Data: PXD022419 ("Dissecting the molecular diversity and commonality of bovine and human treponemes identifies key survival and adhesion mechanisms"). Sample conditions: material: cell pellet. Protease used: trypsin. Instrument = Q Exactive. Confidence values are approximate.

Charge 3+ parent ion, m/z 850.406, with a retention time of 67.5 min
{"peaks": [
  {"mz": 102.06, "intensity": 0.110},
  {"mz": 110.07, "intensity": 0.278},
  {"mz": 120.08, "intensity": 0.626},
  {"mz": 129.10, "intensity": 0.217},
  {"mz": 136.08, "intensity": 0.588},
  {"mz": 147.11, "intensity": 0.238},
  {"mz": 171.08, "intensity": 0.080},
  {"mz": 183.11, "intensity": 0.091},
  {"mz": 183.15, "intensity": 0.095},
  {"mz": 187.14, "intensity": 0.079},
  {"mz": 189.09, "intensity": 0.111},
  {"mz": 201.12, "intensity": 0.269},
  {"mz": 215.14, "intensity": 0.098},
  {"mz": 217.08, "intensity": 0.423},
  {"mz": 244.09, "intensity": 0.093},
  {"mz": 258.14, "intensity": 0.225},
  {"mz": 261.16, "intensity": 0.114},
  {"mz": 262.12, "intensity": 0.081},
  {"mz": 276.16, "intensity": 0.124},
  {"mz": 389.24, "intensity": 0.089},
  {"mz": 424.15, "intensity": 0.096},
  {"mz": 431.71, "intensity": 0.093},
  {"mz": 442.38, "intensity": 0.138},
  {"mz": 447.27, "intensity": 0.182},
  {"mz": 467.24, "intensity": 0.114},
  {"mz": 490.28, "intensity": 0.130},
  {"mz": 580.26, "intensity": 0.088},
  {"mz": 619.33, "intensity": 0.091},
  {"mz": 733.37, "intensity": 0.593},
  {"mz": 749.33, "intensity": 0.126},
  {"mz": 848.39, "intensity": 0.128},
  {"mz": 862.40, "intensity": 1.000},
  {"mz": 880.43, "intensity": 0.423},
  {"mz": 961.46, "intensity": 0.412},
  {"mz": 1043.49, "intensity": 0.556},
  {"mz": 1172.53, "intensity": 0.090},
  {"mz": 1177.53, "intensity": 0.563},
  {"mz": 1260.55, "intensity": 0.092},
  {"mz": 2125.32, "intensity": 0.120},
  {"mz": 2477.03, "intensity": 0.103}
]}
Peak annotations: 147.11 [y1], 276.16 [y2], 389.24 [y3], 490.28 [y4], 619.33 [y5], 880.43 [y7], 1043.49 [y8], 1172.53 [y9], 447.27 [b4], 733.37 [b7], 862.40 [b8], 431.71 [b8^2], 961.46 [b9], 1177.53 [b11], 129.10 [y1-18], 258.14 [y2-18], 215.14 [b4-18^2], 580.26 [b11-18^2], 183.15 [a2], 183.11 [int VT-18], 189.09 [int TD-28], 201.12 [int VT], 217.08 [int TD], 244.09 [int NE], 262.12 [int FN], 102.06 [E immonium], 110.07 [H immonium], 120.08 [F immonium], 136.08 [Y immonium]
Ranked matches:
1. LPVHGNDEVTDLSEYFNETIEK | firm, 99%
Modified residues: none
Chemical formula: C112H169N27O41
Cleavages seen: 13 of 21
Source protein: Methyl-accepting chemotaxis protein (HMPREF9195_00600, A0AA87TFU6)
Observed mass: 2548.196 Da